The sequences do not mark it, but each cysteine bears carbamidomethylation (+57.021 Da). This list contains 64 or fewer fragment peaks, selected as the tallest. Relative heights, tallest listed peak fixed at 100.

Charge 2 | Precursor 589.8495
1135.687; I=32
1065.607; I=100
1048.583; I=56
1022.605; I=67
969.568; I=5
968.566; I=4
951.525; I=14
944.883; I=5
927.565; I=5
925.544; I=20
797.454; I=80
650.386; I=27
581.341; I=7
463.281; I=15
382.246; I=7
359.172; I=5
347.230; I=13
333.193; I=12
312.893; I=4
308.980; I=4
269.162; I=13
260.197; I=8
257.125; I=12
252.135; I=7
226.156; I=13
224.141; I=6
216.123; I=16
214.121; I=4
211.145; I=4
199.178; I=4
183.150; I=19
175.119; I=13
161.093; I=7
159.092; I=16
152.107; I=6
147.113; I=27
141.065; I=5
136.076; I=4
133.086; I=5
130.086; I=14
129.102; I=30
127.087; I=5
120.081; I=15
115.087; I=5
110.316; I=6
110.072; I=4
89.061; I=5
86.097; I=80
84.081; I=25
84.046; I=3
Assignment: LPK(carb)FGFVSLK
Match probability: 0.80
Also possible: (carb)-LPKFGFVSLK, probability 0.05
The fragments leave the site open.
Protein: Large ribosomal subunit protein uL15 (rplO, Q9HWF4) | Protein positions: 61-70 | Species: Pseudomonas aeruginosa
What each peak is, assuming the first:
84.081  Imm-K-17
86.097  Imm-L/I
120.081  Imm-F
129.102  y1-18
130.086  y1-17
147.113  y1
183.150  a2
211.145  b2
260.197  y2
269.162  internal PK(carb)
347.230  y3
382.246  b3
581.341  p-17^2
650.386  y6
797.454  y7
951.525  y8-17
968.566  y8
969.568  y8 13C
1048.583  y9-17
1065.607  y9

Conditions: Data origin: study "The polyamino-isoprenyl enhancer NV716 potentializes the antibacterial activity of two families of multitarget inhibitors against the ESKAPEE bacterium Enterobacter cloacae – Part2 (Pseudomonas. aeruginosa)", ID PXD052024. Sample organism: Pseudomonas aeruginosa BWHPSA046. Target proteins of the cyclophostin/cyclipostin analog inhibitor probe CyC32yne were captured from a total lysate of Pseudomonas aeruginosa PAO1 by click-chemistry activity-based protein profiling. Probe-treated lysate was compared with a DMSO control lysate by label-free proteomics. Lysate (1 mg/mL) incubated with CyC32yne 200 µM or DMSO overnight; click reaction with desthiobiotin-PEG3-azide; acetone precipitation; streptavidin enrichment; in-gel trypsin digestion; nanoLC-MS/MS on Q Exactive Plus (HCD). Experimental condition: strain: PAO1; material: total cell lysate; extract: streptavidin enrichment of desthiobiotin-clicked proteins. Protease used: trypsin. The spectra were recorded on Q Exactive Plus. Where isotope peaks gave a fragment's charge, it was converted to its singly charged m/z.